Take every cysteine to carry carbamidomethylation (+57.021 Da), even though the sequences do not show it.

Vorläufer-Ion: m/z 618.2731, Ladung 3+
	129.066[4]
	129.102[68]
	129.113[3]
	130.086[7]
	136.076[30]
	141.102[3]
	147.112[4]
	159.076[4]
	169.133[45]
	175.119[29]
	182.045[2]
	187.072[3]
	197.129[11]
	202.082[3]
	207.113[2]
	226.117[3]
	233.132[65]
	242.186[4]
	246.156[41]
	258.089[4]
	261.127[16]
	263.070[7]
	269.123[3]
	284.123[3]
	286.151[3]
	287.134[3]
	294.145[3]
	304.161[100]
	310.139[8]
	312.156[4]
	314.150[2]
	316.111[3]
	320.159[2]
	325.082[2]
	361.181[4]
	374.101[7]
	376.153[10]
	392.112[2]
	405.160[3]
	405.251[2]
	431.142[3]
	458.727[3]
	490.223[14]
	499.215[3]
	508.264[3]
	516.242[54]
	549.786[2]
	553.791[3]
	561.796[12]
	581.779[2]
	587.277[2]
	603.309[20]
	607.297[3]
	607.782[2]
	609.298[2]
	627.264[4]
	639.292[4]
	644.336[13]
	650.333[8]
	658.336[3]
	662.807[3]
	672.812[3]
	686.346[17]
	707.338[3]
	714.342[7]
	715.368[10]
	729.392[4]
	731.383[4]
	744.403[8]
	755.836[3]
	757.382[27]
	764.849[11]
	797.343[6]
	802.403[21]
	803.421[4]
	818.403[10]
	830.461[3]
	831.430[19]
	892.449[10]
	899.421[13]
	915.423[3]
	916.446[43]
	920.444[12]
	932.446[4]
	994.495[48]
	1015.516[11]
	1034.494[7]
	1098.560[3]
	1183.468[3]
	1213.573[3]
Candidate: M[Oxidation]LDAEDM[Oxidation]VNSAKPDER
Estimated probability: 99%
Mods: oxidation on M1 and oxidation on M7
Error: -0.2 ppm
Intensity explained: 47%
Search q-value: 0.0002
Peak labels: 129.113 (imm(R)), 159.076 (SA internal), 175.119 (y1), 187.072 (DA internal), 197.129 (b2-CH4SO), 202.082 (NS internal), 233.132 (a2), 261.127 (b2), 263.070 (DM[Oxidation] internal), 286.151 (y2-H2O), 287.134 (y2-NH3), 304.161 (y2), 312.156 (b3-CH4SO), 316.111 (DAE internal), 374.101 (EDM[Oxidation]-H2O internal), 376.153 (b3), 392.112 (EDM[Oxidation] internal), 431.142 (DAED internal), 458.727 (y8++), 499.215 (y4-NH3), 508.264 (y9++), 516.242 (y4), 581.779 (y10++), 607.297 (y11-CH4SO++), 627.264 (b6-CH4SO), 639.292 (y11++), 644.336 (y5), 715.368 (y6), 802.403 (y7), 899.421 (y8-NH3), 916.446 (y8), 1015.516 (y9), 1098.560 (y10-CH4SO), 1213.573 (y11-CH4SO)

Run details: The sample under study is from Dreissena polymorpha. The digesting enzyme was trypsin. Acquisition was done on Q Exactive.